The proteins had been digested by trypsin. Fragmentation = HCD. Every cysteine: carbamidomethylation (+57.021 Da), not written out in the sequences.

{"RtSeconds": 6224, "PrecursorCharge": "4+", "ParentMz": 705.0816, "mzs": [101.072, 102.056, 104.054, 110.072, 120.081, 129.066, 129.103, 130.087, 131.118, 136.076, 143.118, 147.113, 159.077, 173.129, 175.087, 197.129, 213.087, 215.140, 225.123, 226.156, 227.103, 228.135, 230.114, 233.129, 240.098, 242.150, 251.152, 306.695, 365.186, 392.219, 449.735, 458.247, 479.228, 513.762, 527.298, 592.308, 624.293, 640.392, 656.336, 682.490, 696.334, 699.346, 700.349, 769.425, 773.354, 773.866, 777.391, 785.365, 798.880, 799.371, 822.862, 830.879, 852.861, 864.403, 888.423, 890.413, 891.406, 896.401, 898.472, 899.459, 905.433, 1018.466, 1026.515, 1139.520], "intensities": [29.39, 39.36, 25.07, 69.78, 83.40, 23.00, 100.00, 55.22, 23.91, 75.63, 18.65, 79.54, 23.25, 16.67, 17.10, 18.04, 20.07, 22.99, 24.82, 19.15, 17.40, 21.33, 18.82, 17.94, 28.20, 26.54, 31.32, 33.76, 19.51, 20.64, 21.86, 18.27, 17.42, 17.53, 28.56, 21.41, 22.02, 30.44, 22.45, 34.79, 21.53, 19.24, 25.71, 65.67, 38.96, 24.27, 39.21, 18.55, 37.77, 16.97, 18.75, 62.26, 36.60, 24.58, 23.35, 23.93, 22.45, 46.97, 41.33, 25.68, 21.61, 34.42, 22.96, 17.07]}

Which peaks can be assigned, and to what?
y1 +K 147.113 | y3 +SM 365.186 | y4 +N 479.228 | y5 +L 592.308 | y7 +GQ 777.391 | y8 +Q 905.433 | y13++ 773.354 | y14++ +D 830.879 | y15++ +M 896.401 | b2 +LQ 242.150 | b4 +RE 527.298 | b6 +LE 769.425 | b7 +E 898.472 | b7++ 449.735 | b8 +Q 1026.515 | b8++ 513.762 | y1-H2O 129.103 | y1-NH3 130.087 | y8-NH3 888.423 | y14-CH4SO++ 798.880 | b2-NH3 225.123 | b13-H2O++ 822.862 | Imm-Q 101.072 | Imm-E 102.056 | Imm-M 104.054 | Imm-H 110.072

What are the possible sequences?
LQRELEEQMDM[+15.9949]NEHLQGQLNSMK
Certainty: high, 95%

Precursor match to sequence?
theoretical_mz=705.0796; error=+2.9 ppm.

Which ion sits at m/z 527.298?
The peak at m/z 527.298 is the ion b4, which here means the first 4 residues (LQRE), charge 1+.

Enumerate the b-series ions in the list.
b2, b4, b6, b7 and b8.

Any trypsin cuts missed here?
1, on the C-terminal side of R3.